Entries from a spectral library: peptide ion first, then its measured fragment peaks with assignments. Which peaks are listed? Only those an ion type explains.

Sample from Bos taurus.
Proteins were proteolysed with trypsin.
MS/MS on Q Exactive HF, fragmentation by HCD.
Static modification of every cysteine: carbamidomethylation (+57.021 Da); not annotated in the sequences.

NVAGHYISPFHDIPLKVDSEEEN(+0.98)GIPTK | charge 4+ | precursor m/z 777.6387
[
147.113	18 (y1)
171.113	7 (int(VA))
183.150	8 (int(IP-CO))
186.124	69 (a2)
199.108	12 (int(PT))
211.144	11 (int(IP))
214.118	36 (b2)
228.134	10 (int(VAG))
248.160	8 (y2)
253.093	6 (int(HD))
266.124	11 (int(AGH))
285.155	9 (b3)
327.200	8 (y3-H2O)
339.240	12 (int(PLK))
345.213	100 (y3)
429.188	7 (int(AGHY))
479.237	12 (b5)
515.316	29 (y5)
630.341	12 (y6)
669.814	14 (b12(2+))
726.351	8 (b13(2+))
755.378	11 (b7)
759.381	11 (y7)
824.406	7 (b8-H2O)
828.911	10 (y15(2+))
842.412	9 (b8)
888.428	14 (y8)
965.476	7 (y26(3+))
1086.525	16 (b10)
1104.498	12 (y10)
1219.527	15 (y11)
1318.591	8 (y12)
]
Probability correct: 99%